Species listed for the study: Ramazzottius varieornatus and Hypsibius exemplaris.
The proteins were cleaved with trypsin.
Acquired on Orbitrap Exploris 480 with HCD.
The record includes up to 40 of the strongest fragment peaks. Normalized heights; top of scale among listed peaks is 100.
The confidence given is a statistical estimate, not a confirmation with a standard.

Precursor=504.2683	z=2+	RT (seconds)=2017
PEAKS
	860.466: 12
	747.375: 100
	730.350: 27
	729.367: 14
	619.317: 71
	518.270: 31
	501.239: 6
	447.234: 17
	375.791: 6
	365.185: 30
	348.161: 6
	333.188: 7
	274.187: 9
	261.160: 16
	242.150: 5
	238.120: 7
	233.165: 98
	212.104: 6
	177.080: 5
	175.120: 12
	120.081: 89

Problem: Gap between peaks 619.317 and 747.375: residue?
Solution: Observed difference: 128.058. Matching residue: glutamine (Q). Residue mass: 128.059.

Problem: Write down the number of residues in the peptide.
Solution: It has 9 residues.

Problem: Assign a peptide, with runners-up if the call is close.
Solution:
1. FLQTANASR 99%

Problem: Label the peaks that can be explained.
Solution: 175.12 = y(1), 333.19 = y(3), 447.23 = y(4), 518.27 = y(5), 619.32 = y(6), 747.38 = y(7), 860.47 = y(8), 261.16 = b(2), 501.24 = y(5)-NH3, 730.35 = y(7)-NH3, 365.19 = y(7)-H2O++, 729.37 = b(7)-NH3, 233.17 = a(2), 242.15 = int. LQ, 120.08 = immonium F

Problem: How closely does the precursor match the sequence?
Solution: +2.4 ppm, based on a calculated m/z of 504.2671.

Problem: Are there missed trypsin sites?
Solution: It has none.